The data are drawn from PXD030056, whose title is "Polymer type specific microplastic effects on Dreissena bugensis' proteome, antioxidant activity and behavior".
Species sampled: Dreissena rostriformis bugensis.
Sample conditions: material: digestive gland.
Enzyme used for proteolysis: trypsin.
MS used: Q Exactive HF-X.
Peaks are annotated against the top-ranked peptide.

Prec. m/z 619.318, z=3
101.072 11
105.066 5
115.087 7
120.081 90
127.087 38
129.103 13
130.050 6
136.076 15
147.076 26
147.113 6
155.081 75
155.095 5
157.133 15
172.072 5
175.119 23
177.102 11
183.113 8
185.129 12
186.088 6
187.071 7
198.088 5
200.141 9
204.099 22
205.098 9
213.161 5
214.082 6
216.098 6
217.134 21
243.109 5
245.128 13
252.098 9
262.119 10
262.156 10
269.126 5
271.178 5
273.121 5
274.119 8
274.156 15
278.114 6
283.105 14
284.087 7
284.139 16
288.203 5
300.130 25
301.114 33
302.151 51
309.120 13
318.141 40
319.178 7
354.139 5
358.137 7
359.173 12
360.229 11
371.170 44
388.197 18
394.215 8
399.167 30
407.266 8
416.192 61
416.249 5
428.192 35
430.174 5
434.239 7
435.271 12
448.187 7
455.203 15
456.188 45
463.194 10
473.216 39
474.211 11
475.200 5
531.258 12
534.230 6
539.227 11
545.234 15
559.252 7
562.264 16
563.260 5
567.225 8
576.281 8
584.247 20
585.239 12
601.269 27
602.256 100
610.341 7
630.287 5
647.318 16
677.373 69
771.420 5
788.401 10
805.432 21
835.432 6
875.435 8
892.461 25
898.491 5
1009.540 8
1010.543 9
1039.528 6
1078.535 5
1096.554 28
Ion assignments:
175.12	y1 +R
288.20	y2 +L
435.27	y3 +F
677.37	y6 +GGQ
805.43	y7 +Q
892.46	y8 +S
1039.53	y9 +F
1096.55	y10 +G
185.13	b2 +LA
576.28	b6
647.32	b7 +A
271.18	y2-NH3
788.40	y7-NH3
875.44	y8-NH3
1078.54	y10-H2O
559.25	b6-NH3
630.29	b7-NH3
157.13	a2
186.09	int(AGG)
243.11	int(QGG)
273.12	int(SQG)
278.11	int(GGY)
371.17	int(QGGQ)
101.07	immonium Q
120.08	immonium F
136.08	immonium Y
Best match: LAGGYNAIGFSQGGQFLR (confidence 0.99)
Modifications: none
From protein: Palmitoyl-protein thioesterase 1 (DPMN_073925, A0A9D3YHP5)
Protein positions: 172-189
Observed mass: 1854.932 Da